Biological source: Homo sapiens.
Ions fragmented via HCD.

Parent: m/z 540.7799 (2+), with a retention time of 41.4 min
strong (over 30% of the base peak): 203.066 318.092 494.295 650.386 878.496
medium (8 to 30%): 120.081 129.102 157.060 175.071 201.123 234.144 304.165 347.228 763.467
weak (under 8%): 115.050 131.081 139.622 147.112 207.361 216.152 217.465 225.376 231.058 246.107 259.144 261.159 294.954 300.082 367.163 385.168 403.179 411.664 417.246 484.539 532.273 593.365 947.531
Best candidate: SDDIGVFLSK
Probability correct: 0.99
Modified residues: none
Elemental formula: C48H77N11O17
Error: -4.3 ppm
Matched intensity: 85%
Source protein: Recombining binding protein suppressor of hairless (RBPJ, Q06330)
Residues: 150-159
Protein's organism: Homo sapiens
Measured neutral mass: 1079.545 Da
Order taken from the database: S1-D2
Explained peaks:
- imm(F), 120.081
- y1-H2O, 129.102
- y1, 147.112
- a2, 175.071
- internal LS, 201.123
- b2, 203.066
- internal DD, 231.058
- y2, 234.144
- internal FL, 261.159
- b3-H2O, 300.082
- internal GVF, 304.165
- b3, 318.092
- y3, 347.228
- internal IGVF, 417.246
- y4, 494.295
- y5, 593.365
- y6, 650.386
- y7, 763.467
- y8, 878.496